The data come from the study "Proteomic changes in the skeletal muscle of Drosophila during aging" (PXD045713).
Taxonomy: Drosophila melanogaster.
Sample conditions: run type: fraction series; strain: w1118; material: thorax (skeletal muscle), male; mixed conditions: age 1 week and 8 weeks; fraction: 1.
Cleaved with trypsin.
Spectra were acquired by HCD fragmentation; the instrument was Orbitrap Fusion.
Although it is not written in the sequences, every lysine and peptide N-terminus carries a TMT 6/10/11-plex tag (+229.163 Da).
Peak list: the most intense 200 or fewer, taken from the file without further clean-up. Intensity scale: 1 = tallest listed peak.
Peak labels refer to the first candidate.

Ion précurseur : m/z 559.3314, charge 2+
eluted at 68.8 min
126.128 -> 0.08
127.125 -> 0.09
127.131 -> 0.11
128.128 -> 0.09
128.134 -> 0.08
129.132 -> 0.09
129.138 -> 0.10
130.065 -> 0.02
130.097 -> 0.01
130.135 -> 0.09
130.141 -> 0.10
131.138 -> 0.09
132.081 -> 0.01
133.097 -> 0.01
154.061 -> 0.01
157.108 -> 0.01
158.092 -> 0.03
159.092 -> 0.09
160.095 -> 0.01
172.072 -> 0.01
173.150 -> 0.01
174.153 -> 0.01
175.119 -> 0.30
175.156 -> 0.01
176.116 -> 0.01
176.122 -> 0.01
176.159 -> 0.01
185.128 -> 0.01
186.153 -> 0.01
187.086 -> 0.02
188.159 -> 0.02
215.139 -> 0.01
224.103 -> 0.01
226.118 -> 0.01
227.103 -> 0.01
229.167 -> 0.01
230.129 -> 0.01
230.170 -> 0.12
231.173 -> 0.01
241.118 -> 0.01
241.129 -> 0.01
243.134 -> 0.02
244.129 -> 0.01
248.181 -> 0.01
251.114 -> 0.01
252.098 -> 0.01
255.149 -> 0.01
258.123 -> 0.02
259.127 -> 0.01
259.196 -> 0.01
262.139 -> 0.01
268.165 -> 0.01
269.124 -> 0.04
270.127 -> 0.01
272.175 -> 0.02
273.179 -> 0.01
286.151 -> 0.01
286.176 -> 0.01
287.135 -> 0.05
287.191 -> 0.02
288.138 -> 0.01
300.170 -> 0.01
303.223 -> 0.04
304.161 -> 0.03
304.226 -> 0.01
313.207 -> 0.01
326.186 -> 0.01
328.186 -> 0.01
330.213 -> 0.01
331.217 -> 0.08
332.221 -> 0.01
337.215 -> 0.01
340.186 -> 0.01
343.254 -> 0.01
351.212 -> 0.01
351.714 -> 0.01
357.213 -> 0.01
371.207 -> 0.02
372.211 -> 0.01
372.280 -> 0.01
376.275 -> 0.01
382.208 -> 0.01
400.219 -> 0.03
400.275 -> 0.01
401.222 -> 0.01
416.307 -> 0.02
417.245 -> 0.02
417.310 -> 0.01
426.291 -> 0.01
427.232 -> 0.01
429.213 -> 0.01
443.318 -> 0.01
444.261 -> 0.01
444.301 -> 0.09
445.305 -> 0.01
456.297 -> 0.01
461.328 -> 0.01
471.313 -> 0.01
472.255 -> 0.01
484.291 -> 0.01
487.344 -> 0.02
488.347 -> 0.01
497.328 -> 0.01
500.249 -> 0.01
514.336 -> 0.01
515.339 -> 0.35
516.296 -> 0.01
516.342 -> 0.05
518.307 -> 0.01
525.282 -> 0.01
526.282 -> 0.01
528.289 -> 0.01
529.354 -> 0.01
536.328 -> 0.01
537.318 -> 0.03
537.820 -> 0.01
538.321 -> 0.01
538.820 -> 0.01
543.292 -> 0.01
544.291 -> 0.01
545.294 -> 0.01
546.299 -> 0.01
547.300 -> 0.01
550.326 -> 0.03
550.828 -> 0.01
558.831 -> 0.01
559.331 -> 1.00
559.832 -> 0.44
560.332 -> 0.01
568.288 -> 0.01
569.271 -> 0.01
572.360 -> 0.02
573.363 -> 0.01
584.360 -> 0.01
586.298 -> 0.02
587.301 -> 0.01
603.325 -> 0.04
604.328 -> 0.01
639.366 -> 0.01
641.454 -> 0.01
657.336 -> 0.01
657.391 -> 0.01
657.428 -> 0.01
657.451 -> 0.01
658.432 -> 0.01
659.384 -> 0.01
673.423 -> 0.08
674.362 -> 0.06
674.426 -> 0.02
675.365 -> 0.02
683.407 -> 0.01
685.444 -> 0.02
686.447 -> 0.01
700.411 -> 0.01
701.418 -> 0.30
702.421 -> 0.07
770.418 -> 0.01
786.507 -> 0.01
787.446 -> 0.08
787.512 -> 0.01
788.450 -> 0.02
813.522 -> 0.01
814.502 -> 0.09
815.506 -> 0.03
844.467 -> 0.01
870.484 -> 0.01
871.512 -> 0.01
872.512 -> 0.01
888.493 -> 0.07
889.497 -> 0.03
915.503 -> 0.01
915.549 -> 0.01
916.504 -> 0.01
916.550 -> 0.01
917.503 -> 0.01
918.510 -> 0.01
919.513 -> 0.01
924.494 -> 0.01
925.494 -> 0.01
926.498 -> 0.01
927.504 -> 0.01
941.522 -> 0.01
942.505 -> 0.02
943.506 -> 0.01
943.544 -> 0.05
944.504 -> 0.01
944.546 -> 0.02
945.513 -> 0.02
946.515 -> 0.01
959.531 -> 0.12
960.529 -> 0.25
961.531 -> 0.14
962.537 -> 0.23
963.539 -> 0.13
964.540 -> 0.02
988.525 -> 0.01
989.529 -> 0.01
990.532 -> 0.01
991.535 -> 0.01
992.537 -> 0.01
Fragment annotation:
| m/z | ion |
|---|---|
| 175.119 | y1 +R |
| 304.161 | y2 +E |
| 417.245 | y3 +I |
| 603.325 | y4 +W |
| 674.362 | y5 +A |
| 787.446 | y6 +L |
| 331.217 | b1 +T |
| 444.301 | b2 +L |
| 515.339 | b3 +A |
| 701.418 | b4 +W |
| 814.502 | b5 +I |
| 943.544 | b6 +E |
| 157.108 | y1-18 |
| 158.092 | y1-17 |
| 286.151 | y2-18 |
| 287.135 | y2-17 |
| 400.219 | y3-17 |
| 586.298 | y4-17 |
| 657.336 | y5-17 |
| 770.418 | y6-17 |
| 426.291 | b2-18 |
| 497.328 | b3-18 |
| 683.407 | b4-18 |
| 303.223 | a1 |
| 416.307 | a2 |
| 487.344 | a3 |
| 673.423 | a4 |
| 786.507 | a5 |
| 915.549 | a6 |
| 550.326 | parent-18^2 |
| 559.331 | parent^2 |
| 185.128 | internal LA |
| 215.139 | internal IE-28 |
| 230.129 | internal AW-28 |
| 243.134 | internal IE |
| 258.123 | internal AW |
| 272.175 | internal WI-28 |
| 300.170 | internal WI |
| 371.207 | internal LAW |
| 429.213 | internal WIE |
| 484.291 | internal LAWI |
| 500.249 | internal AWIE |
| 159.092 | imm. W |
| 230.170 | cleaved tag |
| 126.128 | tag reporter |
| 127.125 | tag reporter |
| 127.131 | tag reporter |
| 128.128 | tag reporter |
| 128.134 | tag reporter |
| 129.132 | tag reporter |
| 129.138 | tag reporter |
| 130.135 | tag reporter |
| 130.141 | tag reporter |
| 131.138 | tag reporter |
| 160.095 | imm. W isotope |
| 176.122 | y1 isotope |
| 231.173 | cleaved tag isotope |
| 259.127 | internal AW isotope |
| 273.179 | internal WI-28 isotope |
| 288.138 | y2-17 isotope |
| 304.226 | a1 isotope |
| 332.221 | b1 isotope |
| 372.211 | internal LAW isotope |
| 401.222 | y3-17 isotope |
| 417.310 | a2 isotope |
| 445.305 | b2 isotope |
| 488.347 | a3 isotope |
| 516.342 | b3 isotope |
| 550.828 | parent-18^2 isotope |
| 559.832 | parent^2 isotope |
| 560.332 | parent^2 2nd isotope |
| 587.301 | y4-17 isotope |
| 604.328 | y4 isotope |
| 674.426 | a4 isotope |
| 675.365 | y5 isotope |
| 702.421 | b4 isotope |
| 787.512 | a5 isotope |
| 788.450 | y6 isotope |
| 815.506 | b5 isotope |
| 916.550 | a6 isotope |
| 944.546 | b6 isotope |
Peptide call: TLAWIER (99%)
Modifications: only the fixed ones
Intensity explained: 74%
Bonds covered: 6 of 6
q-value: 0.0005
Species: Drosophila melanogaster
Measured neutral mass: 1116.648 Da